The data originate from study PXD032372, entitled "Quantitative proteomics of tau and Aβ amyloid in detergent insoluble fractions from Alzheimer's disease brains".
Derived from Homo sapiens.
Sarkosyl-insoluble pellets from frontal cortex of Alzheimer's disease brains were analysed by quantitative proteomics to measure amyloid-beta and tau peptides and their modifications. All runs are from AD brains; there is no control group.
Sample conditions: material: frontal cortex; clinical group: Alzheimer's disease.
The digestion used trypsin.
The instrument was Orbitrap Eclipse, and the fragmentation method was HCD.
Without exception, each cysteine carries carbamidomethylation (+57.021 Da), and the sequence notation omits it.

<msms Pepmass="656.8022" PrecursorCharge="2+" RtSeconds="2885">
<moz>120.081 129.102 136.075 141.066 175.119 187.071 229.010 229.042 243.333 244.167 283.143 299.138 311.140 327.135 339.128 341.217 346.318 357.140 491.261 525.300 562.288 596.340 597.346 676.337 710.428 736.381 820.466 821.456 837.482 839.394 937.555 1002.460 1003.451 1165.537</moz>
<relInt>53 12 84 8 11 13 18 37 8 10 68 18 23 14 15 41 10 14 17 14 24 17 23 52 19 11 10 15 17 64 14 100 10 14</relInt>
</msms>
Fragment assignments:
175.119: y1 +R
491.261: y4 +STQ
562.288: y5 +A
676.337: y6 +N
839.394: y7 +Y
1002.460: y8 +Y
1165.537: y9 +Y
311.140: b2 +FY
283.143: a2
299.138: int YY-CO
327.135: int YY
120.081: immonium F
136.075: immonium Y
Peptide: FYYYNASTQR
Match probability: 99%
PTMs: none; Precursor error: +1.1 ppm; Protein's organism: Homo sapiens; Precursor neutral mass: 1311.590 Da
Probable co-eluting peptide: ADSTVQLAPSPPK [z=2] - b2 187.071, y2 244.167, y3 341.217, y5 525.300, y6 596.340, y8 837.482